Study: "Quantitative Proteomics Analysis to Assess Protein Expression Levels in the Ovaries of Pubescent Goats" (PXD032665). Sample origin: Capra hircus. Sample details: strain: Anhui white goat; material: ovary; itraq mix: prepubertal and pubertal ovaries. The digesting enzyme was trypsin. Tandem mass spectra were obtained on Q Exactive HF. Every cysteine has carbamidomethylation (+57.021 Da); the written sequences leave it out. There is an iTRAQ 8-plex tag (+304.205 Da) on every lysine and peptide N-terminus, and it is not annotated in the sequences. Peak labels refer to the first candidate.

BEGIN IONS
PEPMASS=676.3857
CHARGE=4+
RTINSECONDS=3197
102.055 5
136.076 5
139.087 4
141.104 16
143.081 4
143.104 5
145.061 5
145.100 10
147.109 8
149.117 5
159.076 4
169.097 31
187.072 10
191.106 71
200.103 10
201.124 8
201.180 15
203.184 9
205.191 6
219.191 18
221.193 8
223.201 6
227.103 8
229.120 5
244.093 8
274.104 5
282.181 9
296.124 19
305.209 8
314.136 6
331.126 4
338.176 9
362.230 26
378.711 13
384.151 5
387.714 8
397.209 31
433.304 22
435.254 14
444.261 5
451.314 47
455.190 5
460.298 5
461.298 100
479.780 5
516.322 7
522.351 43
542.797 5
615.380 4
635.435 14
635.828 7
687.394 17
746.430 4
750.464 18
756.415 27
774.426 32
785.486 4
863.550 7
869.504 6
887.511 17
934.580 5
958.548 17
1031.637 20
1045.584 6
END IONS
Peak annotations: 102.055: Imm-E, 143.081: AA internal, 145.061: SG internal, 159.076: AS internal, 169.097: PA internal, 187.072: GE internal, 200.103: GAA internal, 201.124: SL internal, 227.103: PE internal, 244.093: GEG internal, 274.104: SGE internal, 282.181: LPA internal, 296.124: PES-H2O internal, 305.209: intact tag, 314.136: PES internal, 331.126: SGEG internal, 362.230: b1, 397.209: PALD internal, 433.304: a2, 451.314: y1, 461.298: b2, 516.322: y7++, 522.351: y2, 635.435: y3, 687.394: b4, 746.430: a5, 750.464: y4, 756.415: b5-H2O, 774.426: b5, 863.550: y5, 869.504: b6-H2O, 887.511: b6, 934.580: y6, 958.548: b7, 1031.637: y7, 1045.584: b8
Candidates, best first:
1. GVPESLASGEGAAAGLPALDLAK (prob. 0.99)
Monoisotopic mass: 2701.5112 Da; Matched intensity: 69%; Backbone bonds with an ion: 14 of 22; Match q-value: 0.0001; Residues whose order the peaks leave open: P3-E4, G9-L16